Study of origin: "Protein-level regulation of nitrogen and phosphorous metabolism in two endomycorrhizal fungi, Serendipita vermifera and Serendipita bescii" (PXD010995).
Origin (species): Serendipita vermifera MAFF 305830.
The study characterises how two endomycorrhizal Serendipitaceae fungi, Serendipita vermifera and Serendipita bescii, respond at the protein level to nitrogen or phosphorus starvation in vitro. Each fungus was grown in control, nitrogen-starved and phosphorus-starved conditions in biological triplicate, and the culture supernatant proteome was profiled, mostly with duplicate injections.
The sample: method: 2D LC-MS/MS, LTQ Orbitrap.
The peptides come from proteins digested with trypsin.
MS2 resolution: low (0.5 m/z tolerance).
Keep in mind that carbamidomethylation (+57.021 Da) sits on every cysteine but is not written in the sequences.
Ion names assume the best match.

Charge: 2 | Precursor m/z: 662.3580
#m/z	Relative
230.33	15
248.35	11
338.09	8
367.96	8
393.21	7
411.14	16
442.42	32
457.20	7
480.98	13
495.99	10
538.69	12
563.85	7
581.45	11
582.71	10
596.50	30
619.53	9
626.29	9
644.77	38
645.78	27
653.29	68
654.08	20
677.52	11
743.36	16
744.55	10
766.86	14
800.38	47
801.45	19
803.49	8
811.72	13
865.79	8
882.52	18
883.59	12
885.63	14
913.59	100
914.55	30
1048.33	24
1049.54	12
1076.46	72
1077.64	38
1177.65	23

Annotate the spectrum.
* 248.35 = y(2) +TK
* 411.14 = y(3) +Y
* 581.45 = y(5) +GL
* 882.52 = y(8) +GPF
* 442.42 = b(4)
* 596.50 = b(6) +GP
* 743.36 = b(7) +F
* 800.38 = b(8) +G
* 913.59 = b(9) +L
* 457.20 = b(9)^2+
* 1076.46 = b(10) +Y
* 1177.65 = b(11) +T
* 230.33 = y(2)-18
* 393.21 = y(3)-18
* 653.29 = parent-18^2+
* 744.55 = b(7) M+1
* 801.45 = b(8) M+1
* 883.59 = y(8) M+1
* 914.55 = b(9) M+1
* 1077.64 = b(10) M+1

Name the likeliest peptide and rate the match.
GRVEGPFGLYTK (confident, 99%)

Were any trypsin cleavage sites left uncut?
Missed after R2; count 1.

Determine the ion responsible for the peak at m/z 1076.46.
mz=1076.46; ion=b(10); description=the first 10 residues (GRVEGPFGLY), charge 1+

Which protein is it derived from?
Uncharacterized protein (M408DRAFT_66421, A0A0C2WX76), residues 12 to 23.